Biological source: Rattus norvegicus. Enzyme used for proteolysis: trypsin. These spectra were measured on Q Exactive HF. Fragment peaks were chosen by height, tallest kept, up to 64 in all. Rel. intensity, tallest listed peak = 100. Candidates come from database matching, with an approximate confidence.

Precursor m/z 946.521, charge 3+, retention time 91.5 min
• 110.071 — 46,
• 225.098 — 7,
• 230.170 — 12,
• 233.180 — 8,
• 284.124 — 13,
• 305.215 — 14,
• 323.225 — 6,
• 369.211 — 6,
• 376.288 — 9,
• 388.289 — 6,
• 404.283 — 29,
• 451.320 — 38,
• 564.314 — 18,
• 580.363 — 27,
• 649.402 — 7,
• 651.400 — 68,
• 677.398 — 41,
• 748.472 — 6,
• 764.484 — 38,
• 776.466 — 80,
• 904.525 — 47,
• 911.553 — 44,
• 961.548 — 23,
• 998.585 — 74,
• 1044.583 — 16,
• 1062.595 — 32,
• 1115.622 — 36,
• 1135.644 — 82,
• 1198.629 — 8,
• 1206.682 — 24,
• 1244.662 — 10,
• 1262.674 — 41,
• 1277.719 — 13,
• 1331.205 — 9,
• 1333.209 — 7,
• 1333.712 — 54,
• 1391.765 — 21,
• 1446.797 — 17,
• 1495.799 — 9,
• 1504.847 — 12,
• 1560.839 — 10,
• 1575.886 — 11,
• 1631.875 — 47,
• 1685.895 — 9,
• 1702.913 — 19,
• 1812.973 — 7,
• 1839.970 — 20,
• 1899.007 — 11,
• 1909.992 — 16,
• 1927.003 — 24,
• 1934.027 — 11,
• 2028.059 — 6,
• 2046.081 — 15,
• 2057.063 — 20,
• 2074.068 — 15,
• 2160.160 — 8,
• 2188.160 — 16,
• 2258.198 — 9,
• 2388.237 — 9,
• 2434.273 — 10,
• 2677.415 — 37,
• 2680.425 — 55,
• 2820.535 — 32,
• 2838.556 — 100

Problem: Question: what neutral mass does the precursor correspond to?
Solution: 2836.541 Da, i.e. (m/z − 1.00728) × 3.

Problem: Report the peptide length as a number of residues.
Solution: Its length is 21 residues.

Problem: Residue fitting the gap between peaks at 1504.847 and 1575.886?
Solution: The match is alanine (A): gap 71.039, residue mass 71.037.

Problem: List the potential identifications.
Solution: (tmtpro)-VC(cam)LVQGTAEALNAAHSFIAEK(tmtpro)
Match probability: 99%

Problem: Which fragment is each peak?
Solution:
- immonium H, 110.071
- int. HS, 225.098
- cleaved tag, 305.215
- a1, 376.288
- b1, 404.283
- y1, 451.320
- b2, 564.314
- y2, 580.363
- a3, 649.402
- y3, 651.400
- b3, 677.398
- a4, 748.472
- y4, 764.484
- b4, 776.466
- b5, 904.525
- y5, 911.553
- b6, 961.548
- y6, 998.585
- b7-H2O, 1044.583
- b7, 1062.595
- b8-H2O, 1115.622
- y7, 1135.644
- y8, 1206.682
- b9-H2O, 1244.662
- b9, 1262.674
- y9, 1277.719
- b10, 1333.712
- y10, 1391.765
- b11, 1446.797
- y11, 1504.847
- b12, 1560.839
- y12, 1575.886
- b13, 1631.875
- b14-NH3, 1685.895
- b14, 1702.913
- b15, 1839.970
- a16, 1899.007
- b16-NH3, 1909.992
- b16, 1927.003
- y16, 1934.027
- a17, 2046.081
- b17-NH3, 2057.063
- b17, 2074.068
- b19, 2258.198
- y20, 2434.273